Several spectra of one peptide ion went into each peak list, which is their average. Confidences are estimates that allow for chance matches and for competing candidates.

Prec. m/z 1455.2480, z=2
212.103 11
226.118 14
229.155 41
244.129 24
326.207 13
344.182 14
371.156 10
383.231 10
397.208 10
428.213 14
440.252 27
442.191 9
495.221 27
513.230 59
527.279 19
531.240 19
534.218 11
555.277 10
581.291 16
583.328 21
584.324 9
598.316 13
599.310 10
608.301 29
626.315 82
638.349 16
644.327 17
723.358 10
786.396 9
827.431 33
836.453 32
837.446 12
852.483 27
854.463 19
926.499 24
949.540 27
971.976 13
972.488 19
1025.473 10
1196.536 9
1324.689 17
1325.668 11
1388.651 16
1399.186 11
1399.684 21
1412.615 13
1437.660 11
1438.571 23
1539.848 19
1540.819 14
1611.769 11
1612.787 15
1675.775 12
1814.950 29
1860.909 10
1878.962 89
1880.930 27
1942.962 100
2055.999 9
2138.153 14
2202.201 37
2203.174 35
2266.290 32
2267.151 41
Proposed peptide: AATEGTIPLIPGISTVSELM[Oxidation]LGM[Oxidation]DYGLK - fairly high
Modified residues: oxidation on M20 and oxidation on M23 | Formula: C128H213N29O43S2 | Calculated mass: 2908.4813 Da | Matched intensity: 42% | Bonds covered: 7 of 27 | Protein's organism: Escherichia coli | Order not shown by the fragments: A1-T3, E4-T6, P8-L9, P11-I13, S14-V16, S17-K28
Labelled peaks: y12 = 1388.651, y15 = 1675.775, y18 = 1942.962, y18^2 = 971.976, y19 = 2055.999, b3 = 244.129, b6 = 531.240, b7 = 644.327, b9 = 854.463, y18-CH4SO = 1878.962, y25-H2O^2 = 1324.689, b3-H2O = 226.118, b6-H2O = 513.230, b7-H2O = 626.315, b8-H2O = 723.358, b9-H2O = 836.453, b10-H2O = 949.540, b9-H2O iso1 = 837.446, y18^2 iso1 = 972.488

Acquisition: The sample analysed here came from Escherichia coli. The peptide ions were fragmented by HCD.